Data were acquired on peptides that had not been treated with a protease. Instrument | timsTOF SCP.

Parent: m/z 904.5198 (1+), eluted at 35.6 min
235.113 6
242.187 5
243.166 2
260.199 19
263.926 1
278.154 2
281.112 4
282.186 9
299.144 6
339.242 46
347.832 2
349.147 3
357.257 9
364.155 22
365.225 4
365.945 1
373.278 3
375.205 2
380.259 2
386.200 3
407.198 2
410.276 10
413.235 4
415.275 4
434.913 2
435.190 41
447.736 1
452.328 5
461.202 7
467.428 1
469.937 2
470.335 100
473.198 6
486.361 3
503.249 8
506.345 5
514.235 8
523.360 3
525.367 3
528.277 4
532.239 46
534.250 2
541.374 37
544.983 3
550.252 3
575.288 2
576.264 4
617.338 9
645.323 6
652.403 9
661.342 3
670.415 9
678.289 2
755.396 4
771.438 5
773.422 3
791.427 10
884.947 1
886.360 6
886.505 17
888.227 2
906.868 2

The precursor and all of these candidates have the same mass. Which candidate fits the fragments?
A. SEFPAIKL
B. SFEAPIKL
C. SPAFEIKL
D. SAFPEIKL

Answer: B
Match counts for b and y ions: 8 for A, 11 for B, 5 for C and 5 for D.

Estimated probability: 99%
Marked peaks: 235.113 (b(2)); 242.187 (y(2)-H2O); 260.199 (y(2)); 282.186 (internal API); 339.242 (internal PIK); 364.155 (b(3)); 373.278 (y(3)); 407.198 (a(4)); 410.276 (internal APIK); 435.190 (b(4)); 452.328 (y(4)-H2O); 470.335 (y(4)); 514.235 (b(5)-H2O); 532.239 (b(5)); 541.374 (y(5)); 617.338 (a(6)); 645.323 (b(6)); 652.403 (y(6)-H2O); 670.415 (y(6)); 755.396 (b(7)-H2O); 773.422 (b(7)); 886.505 (parent-H2O)